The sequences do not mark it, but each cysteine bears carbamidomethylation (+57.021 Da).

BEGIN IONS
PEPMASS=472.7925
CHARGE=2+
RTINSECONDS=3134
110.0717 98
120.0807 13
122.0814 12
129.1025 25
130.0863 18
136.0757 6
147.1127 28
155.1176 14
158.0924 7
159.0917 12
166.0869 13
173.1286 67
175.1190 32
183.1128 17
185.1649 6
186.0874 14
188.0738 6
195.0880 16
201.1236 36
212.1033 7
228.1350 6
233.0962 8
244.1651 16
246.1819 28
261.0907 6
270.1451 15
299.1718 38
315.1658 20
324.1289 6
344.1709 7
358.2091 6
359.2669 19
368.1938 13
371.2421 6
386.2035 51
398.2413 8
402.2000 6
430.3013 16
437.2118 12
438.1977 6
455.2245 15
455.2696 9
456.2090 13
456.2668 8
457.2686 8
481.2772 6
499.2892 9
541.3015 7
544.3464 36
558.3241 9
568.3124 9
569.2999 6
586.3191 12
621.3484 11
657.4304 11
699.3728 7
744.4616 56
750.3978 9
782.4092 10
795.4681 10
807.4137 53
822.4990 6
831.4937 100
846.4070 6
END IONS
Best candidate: ISSINAIVK 99%
Monoisotopic mass: 943.5702 Da | Precursor error: +0.2 ppm | Matched intensity: 56% | Protein's organism: Solanum lycopersicum | Neutral mass: 943.570 Da
Assigned peaks:
y1-H2O: 129.1025
y1-NH3: 130.0863
y1: 147.1127
int(NA-CO): 158.0924
a2: 173.1286
b2-H2O: 183.1128
int(NA): 186.0874
b2: 201.1236
int(IN): 228.1350
y2: 246.1819
b3-H2O: 270.1451
int(INA): 299.1718
int(SIN): 315.1658
y3: 359.2669
int(SINA): 386.2035
int(NAIV): 398.2413
int(SSIN): 402.2000
y4: 430.3013
y5: 544.3464
a6: 558.3241
b6-H2O: 568.3124
b6: 586.3191
y6: 657.4304
y7: 744.4616
y8: 831.4937

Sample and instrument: The biological source of the sample is Solanum lycopersicum. Experimental condition: strain: Micro-Tom; material: stamens from 10 mm floral buds. The digesting enzyme was trypsin. The instrument in this experiment was Q Exactive.